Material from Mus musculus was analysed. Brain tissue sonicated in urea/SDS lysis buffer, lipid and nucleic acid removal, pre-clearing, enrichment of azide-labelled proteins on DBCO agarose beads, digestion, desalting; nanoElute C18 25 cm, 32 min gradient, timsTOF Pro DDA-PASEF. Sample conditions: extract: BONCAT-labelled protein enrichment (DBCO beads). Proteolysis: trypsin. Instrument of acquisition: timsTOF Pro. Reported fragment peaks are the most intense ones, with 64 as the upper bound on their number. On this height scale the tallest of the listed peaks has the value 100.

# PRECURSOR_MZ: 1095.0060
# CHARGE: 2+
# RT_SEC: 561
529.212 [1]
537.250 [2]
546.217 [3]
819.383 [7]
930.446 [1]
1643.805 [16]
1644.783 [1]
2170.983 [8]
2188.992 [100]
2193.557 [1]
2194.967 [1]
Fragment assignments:
y5 537.250
y8 +PAN 819.383
y16 1643.805
b5 546.217
parent 2188.992
Peptide: NDTSQPPTLNSSQPANSTDSK
Est. probability: 0.60
Next best: none of these, 0.40
Precursor neutral mass: 2187.997 Da